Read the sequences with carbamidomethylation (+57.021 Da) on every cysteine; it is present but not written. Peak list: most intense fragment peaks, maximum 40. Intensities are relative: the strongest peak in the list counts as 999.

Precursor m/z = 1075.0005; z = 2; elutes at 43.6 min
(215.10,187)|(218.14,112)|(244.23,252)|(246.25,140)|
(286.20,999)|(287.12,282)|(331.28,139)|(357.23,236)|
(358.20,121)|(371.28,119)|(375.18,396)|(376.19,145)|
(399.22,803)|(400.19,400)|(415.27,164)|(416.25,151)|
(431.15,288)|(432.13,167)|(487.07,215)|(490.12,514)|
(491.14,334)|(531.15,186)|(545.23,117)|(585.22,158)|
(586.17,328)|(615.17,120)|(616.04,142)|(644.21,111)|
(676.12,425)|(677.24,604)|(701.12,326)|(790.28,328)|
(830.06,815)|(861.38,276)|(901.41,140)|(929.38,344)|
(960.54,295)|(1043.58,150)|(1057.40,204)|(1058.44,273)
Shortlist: {"M[+15.9949]DSHTINGGTIDNSIMDLAK": "probable"}
Modifications: oxidation on M1 | Calculated monoisotopic mass: 2147.9827 Da | Protein: Actin-like segregation protein (alfA, S5DTP8) | Position in protein: 187-206
Peak identities: 218.14 is y2 | 331.28 is y3 | 487.07 is b4 | 701.12 is b6 | 901.41 is a9 | 929.38 is b9

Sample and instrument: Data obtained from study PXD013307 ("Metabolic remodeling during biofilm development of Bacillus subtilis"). Organism(s): Bacillus subtilis subsp. subtilis NCIB 3610 = ATCC 6051 = DSM 10. Recorded for this sample: strain: NCIB 3610; material: pellicle biofilm cells; time: 32 h. Protein cleavage by trypsin. Fragmentation mode: HCD. Low-resolution MS/MS; allow 0.5 m/z on fragment masses.